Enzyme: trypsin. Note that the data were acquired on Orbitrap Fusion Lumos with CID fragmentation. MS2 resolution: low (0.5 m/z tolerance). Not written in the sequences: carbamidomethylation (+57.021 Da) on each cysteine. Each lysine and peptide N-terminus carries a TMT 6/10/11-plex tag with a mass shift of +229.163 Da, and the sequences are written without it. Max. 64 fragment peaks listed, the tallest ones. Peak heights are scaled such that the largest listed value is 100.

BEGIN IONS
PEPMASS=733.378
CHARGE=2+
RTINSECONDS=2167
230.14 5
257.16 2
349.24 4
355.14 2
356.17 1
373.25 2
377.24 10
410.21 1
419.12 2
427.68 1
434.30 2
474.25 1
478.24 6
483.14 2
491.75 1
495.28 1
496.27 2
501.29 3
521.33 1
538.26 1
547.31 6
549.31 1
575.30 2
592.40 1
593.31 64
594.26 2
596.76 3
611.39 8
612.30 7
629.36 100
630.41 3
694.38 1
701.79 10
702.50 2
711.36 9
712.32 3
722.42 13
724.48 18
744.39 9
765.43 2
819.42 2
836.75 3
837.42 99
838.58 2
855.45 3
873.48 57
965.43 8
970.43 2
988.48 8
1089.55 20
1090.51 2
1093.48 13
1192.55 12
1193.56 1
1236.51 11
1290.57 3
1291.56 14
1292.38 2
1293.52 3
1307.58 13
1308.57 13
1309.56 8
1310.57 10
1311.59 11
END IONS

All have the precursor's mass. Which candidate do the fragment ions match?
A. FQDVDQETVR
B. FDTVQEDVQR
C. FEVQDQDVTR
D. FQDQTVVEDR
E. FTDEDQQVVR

Candidate E, FTDEDQQVVR. Series b and y, matched ions: 4 for A, 5 for B, 3 for C, 4 for D and 16 for E.

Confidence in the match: very strong
Ions assigned: 629.36 [y(5)] | 837.42 [b(5)] | 593.31 [b(3)] | 873.48 [y(7)] | 1089.55 [y(9)] | 724.48 [precursor-H2O++] | 1291.56 [b(9)] | 722.42 [b(4)] | 1093.48 [b(7)] | 1192.55 [b(8)] | 377.24 [b(1)] | 744.39 [y(6)] | 965.43 [b(6)] | 611.39 [y(5)-H2O] | 988.48 [y(8)] | 478.24 [b(2)] | 349.24 [a(1)] | 630.41 [y(5) 13C] | 855.45 [y(7)-H2O] | 501.29 [y(4)] | 1292.38 [b(9) 13C] | 1090.51 [y(9) 13C] | 838.58 [b(5) 13C] | 575.30 [b(3)-H2O] | 594.26 [b(3) 13C] | 373.25 [y(3)] | 1193.56 [b(8) 13C]